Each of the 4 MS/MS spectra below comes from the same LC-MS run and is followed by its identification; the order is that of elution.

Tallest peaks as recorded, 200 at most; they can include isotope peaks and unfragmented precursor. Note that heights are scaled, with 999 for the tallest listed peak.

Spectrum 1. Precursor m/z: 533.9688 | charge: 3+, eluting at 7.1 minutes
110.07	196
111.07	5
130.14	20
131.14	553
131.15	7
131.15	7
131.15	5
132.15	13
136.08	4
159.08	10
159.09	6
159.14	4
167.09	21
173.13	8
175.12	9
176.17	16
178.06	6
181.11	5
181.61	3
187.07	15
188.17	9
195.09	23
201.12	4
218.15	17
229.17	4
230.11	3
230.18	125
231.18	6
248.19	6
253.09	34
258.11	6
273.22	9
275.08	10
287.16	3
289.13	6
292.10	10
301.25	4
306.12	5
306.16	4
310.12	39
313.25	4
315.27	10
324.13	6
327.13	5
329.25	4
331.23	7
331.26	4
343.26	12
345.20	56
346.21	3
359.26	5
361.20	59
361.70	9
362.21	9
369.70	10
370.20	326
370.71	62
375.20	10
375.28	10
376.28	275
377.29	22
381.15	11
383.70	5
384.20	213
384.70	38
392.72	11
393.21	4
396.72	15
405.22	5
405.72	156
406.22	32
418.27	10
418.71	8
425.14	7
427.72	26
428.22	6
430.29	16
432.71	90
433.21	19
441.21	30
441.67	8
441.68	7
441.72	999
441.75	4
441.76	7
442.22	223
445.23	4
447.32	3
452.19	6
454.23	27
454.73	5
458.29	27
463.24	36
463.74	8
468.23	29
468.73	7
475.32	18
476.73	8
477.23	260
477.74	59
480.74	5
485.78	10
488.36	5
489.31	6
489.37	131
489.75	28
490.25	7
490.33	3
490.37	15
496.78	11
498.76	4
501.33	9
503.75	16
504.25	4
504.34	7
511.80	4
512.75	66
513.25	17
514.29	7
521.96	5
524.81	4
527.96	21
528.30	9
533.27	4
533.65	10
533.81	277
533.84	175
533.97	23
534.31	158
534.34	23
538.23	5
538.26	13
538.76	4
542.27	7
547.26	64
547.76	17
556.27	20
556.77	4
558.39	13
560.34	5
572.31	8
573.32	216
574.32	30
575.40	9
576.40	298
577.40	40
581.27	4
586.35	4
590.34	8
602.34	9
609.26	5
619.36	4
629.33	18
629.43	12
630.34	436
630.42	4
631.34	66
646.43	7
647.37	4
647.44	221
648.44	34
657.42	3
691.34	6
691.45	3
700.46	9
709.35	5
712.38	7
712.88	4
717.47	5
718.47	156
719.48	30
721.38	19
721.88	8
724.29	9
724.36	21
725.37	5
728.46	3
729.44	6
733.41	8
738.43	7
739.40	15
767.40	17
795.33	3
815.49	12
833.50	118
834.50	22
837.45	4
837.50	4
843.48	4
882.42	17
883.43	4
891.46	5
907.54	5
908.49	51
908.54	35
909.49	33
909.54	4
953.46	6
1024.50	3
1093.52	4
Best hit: [+229.1629]-DIDGHDAASIK[+229.1629]
How sure: confident, 99%
Peaks accounted for:
imm. H	110.07
imm. H iso1	111.07
reporter ion	130.14
reporter ion	131.14
reporter ion	131.15
reporter ion	131.15
internal-AS	159.08
internal-GH-CO	167.09
internal-SI-CO	173.13
internal-DA	187.07
internal-GH	195.09
internal-SI	201.12
internal-AAS	230.11
internal-HD	253.09
internal-DAA	258.11
internal-DGH	310.12
internal-HDA	324.13
b1	345.20
b1 iso1	346.21
y1-NH3	359.26
b5-H2O 2+	375.20
y1	376.28
y1 iso1	377.29
b5 2+	384.20
b5 2+ iso1	384.70
a2	430.29
b6-H2O 2+	432.71
b6-H2O 2+ iso1	433.21
b6 2+	441.72
b6 2+ iso1	442.22
b2	458.29
b7-H2O 2+	468.23
b7-H2O 2+ iso1	468.73
b7 2+	477.23
b7 2+ iso1	477.74
y7 2+	485.78
y2	489.37
b8-H2O 2+	503.75
b8-H2O 2+ iso1	504.25
b8 2+	512.75
b8 2+ iso1	513.25
y8 2+	514.29
p-H2O 3+	527.96
p-H2O 3+ iso1	528.30
p 3+	533.97
b9-H2O 2+	547.26
b9-H2O 2+ iso1	547.76
b9 2+	556.27
b9 2+ iso1	556.77
y3-H2O	558.39
b3	573.32
b3 iso1	574.32
y3	576.40
y3 iso1	577.40
a4	602.34
y4-H2O	629.43
b4	630.34
b4 iso1	631.34
y4	647.44
y4 iso1	648.44
y5-H2O	700.46
y5	718.47
y5 iso1	719.48
a5	739.40
b5	767.40
y6-H2O	815.49
y6	833.50
y6 iso1	834.50
b6	882.42
b6 iso1	883.43
b7	953.46
b8	1024.50
b9-H2O	1093.52

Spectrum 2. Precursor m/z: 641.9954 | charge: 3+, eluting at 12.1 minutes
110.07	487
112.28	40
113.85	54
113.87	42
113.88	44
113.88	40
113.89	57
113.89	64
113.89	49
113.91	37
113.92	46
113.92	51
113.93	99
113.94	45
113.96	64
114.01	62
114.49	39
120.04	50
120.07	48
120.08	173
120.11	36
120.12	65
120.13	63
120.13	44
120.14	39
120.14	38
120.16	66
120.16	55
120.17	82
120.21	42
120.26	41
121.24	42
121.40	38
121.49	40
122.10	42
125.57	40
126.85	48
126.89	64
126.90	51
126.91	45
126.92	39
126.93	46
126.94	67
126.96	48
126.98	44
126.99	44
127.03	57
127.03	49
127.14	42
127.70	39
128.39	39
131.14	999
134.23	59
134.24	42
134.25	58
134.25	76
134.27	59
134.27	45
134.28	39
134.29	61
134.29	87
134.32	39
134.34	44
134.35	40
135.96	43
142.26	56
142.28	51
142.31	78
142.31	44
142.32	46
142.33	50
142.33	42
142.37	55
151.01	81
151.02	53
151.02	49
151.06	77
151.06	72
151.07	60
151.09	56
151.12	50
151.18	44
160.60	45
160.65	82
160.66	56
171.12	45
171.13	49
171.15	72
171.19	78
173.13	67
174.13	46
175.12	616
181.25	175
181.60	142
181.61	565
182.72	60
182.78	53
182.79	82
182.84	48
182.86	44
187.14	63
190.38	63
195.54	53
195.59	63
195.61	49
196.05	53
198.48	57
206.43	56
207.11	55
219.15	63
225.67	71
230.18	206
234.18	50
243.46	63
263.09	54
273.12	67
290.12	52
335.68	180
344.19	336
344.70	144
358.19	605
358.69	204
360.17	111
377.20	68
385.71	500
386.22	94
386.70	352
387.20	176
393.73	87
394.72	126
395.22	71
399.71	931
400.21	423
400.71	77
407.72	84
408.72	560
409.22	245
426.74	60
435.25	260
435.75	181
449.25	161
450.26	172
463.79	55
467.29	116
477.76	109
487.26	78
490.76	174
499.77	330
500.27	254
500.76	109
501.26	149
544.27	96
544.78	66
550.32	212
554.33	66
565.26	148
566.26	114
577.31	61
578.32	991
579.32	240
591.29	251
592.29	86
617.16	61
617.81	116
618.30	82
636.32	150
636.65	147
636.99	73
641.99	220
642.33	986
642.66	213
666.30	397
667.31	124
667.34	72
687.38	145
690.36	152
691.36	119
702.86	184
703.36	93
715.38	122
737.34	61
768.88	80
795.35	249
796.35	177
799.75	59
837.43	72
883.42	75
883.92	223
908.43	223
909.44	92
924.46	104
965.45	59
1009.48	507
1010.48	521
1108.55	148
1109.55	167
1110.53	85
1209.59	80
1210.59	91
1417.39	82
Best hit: [+229.1629]-RANENGESFVAMVDR
How sure: probable, 90%
Peaks accounted for:
imm. F	120.08
reporter ion	131.14
y1	175.12
y2-NH3	273.12
b5 2+	407.72
b7 2+	500.76
b8 2+	544.27
b8 2+ iso1	544.78
b3-NH3	554.33
y5	591.29
y5 iso1	592.29
b9 2+	617.81
b9 2+ iso1	618.30
p-NH3 3+	636.32
p-NH3 3+ iso1	636.65
p-NH3 3+ iso2	636.99
p 3+	641.99
b10 2+	667.34
y6	690.36
y6 iso1	691.36
b11 2+	702.86
b11 2+ iso1	703.36
y7	837.43
y8	924.46
y10	1110.53

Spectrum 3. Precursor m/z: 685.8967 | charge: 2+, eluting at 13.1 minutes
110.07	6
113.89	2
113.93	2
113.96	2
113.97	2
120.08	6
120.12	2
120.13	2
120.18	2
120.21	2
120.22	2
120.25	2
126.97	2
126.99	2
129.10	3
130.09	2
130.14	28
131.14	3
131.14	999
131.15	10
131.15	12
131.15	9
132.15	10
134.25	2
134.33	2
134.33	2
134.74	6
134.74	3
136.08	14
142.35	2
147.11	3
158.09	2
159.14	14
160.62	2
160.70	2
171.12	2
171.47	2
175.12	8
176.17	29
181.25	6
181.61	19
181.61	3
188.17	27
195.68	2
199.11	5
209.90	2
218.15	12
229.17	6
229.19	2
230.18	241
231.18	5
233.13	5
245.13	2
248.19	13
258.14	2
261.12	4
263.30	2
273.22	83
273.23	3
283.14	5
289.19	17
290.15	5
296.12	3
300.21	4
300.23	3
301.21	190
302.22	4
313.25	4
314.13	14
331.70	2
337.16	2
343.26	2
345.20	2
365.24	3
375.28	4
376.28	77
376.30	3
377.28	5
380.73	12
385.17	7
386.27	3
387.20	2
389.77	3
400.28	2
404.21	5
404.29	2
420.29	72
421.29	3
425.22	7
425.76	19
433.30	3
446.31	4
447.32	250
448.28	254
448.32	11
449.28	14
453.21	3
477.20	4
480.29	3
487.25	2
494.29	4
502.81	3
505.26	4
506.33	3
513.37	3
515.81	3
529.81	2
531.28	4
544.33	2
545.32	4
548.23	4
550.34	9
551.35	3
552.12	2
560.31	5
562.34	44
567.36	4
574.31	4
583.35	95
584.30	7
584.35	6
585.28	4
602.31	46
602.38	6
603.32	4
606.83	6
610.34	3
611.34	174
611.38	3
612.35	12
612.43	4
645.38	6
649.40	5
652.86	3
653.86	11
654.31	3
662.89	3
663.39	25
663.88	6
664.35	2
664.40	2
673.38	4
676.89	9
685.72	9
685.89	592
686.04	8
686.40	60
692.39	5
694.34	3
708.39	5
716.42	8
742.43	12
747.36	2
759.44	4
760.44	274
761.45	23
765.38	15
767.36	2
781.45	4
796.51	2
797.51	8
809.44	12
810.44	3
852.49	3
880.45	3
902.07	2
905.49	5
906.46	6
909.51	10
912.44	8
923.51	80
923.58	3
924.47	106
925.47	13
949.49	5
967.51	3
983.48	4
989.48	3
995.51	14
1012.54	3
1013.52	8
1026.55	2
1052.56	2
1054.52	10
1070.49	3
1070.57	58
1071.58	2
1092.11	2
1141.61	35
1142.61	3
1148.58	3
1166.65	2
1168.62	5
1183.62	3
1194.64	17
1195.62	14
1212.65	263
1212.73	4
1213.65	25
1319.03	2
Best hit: [+229.1629]-AFYPTDAK[+229.1629]
How sure: confident, 99%
Peaks accounted for:
imm. F	120.08
reporter ion	130.14
reporter ion	131.14
reporter ion	131.14
reporter ion	131.15
reporter ion	131.15
reporter ion	131.15
imm. Y	136.08
internal-PT	199.11
internal-YP-CO	233.13
internal-YP	261.12
a1	273.22
internal-PTD-H2O	296.12
b1	301.21
b1 iso1	302.22
internal-PTD	314.13
y1	376.28
y1 iso1	377.28
y5 2+	380.73
internal-PTDA	385.17
a2	420.29
a2 iso1	421.29
y2	447.32
b2	448.28
y2 iso1	448.32
b2 iso1	449.28
y3-H2O	544.33
y3-NH3	545.32
y3	562.34
a3	583.35
a3 iso1	584.35
b3	611.34
b3 iso1	612.35
y4-H2O	645.38
y4	663.39
p-H2O 2+	676.89
p 2+	685.89
p 2+ iso1	686.40
b4	708.39
y5-H2O	742.43
y5	760.44
y5 iso1	761.45
a5	781.45
b5	809.44
b5 iso1	810.44
y6-H2O	905.49
b6-H2O	906.46
y6	923.51
b6	924.47
b6 iso1	925.47
a7	967.51
b7	995.51
y7-H2O	1052.56
y7	1070.57
y7 iso1	1071.58

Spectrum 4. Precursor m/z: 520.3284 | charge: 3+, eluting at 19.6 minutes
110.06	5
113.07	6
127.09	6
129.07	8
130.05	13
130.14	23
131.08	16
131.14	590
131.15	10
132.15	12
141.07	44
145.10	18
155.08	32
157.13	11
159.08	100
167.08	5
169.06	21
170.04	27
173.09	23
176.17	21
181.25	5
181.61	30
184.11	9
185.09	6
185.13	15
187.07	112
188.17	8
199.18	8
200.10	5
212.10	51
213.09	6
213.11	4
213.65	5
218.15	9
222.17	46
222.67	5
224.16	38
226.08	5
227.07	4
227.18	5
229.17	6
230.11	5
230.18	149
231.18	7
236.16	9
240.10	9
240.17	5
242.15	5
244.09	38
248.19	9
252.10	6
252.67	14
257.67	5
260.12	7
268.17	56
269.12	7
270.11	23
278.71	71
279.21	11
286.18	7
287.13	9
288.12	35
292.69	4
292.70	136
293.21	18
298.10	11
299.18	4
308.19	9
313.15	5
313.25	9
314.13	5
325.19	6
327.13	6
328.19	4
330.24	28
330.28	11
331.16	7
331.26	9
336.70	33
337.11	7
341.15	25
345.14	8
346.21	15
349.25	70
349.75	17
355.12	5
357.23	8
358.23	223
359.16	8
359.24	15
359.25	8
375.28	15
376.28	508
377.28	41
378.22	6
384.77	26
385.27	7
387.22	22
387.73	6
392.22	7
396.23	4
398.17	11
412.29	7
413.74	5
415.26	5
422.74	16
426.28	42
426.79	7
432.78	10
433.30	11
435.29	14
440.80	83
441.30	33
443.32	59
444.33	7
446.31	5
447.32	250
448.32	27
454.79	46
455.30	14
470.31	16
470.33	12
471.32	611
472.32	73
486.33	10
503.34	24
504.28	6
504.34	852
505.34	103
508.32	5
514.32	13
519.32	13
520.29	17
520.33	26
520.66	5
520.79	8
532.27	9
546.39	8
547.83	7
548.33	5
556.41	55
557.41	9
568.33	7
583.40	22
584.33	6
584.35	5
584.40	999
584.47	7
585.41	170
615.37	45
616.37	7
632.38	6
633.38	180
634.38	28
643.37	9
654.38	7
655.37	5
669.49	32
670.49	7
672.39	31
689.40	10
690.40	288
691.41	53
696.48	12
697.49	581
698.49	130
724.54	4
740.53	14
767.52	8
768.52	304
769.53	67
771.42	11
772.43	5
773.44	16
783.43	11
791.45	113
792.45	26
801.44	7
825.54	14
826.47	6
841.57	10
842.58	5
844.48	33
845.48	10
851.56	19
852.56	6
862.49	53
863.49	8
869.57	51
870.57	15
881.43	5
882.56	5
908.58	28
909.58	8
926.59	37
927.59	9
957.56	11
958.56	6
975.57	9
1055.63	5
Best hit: [+229.1629]-QIIIATGEGAK[+229.1629]
How sure: confident, 99%
Peaks accounted for:
internal-GA	129.07
reporter ion	130.14
internal-TG-CO	131.08
reporter ion	131.14
reporter ion	131.15
reporter ion iso1	132.15
internal-TG-H2O	141.07
internal-AT-CO	145.10
internal-AT-H2O	155.08
internal-IA-CO	157.13
internal-TG	159.08
internal-GE-H2O	169.06
internal-AT	173.09
internal-IA	185.13
internal-GE	187.07
internal-II-CO	199.18
internal-ATG-H2O	212.10
internal-ATG-H2O iso1	213.11
y2 2+	224.16
internal-GEG-H2O	226.08
internal-II	227.18
internal-ATG	230.11
internal-GEG	244.09
y3 2+	252.67
internal-IAT	286.18
y4-H2O 2+	308.19
a1	330.24
y5-H2O 2+	336.70
b1	358.23
b1 iso1	359.24
y1-NH3	359.25
y1	376.28
y1 iso1	377.28
y6-H2O 2+	387.22
y6-H2O 2+ iso1	387.73
y6 2+	396.23
y7-H2O 2+	422.74
a2	443.32
a2 iso1	444.33
y2	447.32
y2 iso1	448.32
b2	471.32
b2 iso1	472.32
y3-H2O	486.33
y3	504.34
y3 iso1	505.34
p-H2O 3+	514.32
a3	556.41
a3 iso1	557.41
b3	584.40
b3 iso1	585.41
y4-H2O	615.37
y4-H2O iso1	616.37
y4	633.38
y4 iso1	634.38
a4	669.49
a4 iso1	670.49
y5-H2O	672.39
y5	690.40
y5 iso1	691.41
b4	697.49
b4 iso1	698.49
a5	740.53
b5	768.52
b5 iso1	769.53
y6-H2O	773.44
y6	791.45
y6 iso1	792.45
a6	841.57
a6 iso1	842.58
y7-H2O	844.48
y7-H2O iso1	845.48
b6-H2O	851.56
b6-H2O iso1	852.56
y7	862.49
y7 iso1	863.49
b6	869.57
b6 iso1	870.57
b7-H2O	908.58
b7-H2O iso1	909.58
b7	926.59
b7 iso1	927.59
y8-H2O	957.56
y8-H2O iso1	958.56
y8	975.57
b8	1055.63

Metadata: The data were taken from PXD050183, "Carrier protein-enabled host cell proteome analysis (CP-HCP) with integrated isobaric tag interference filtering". Organism: Escherichia coli. DH5-alpha E. coli grown in LB, lysed, trypsin-digested, TMT-labelled and multiplexed with varying carrier proteome and BSA; analysed on Orbitrap Fusion by data-dependent MS2 or SPS-MS3 with real-time search. The enzyme used for digestion was trypsin. Instrument: Orbitrap Fusion; fragmentation: HCD.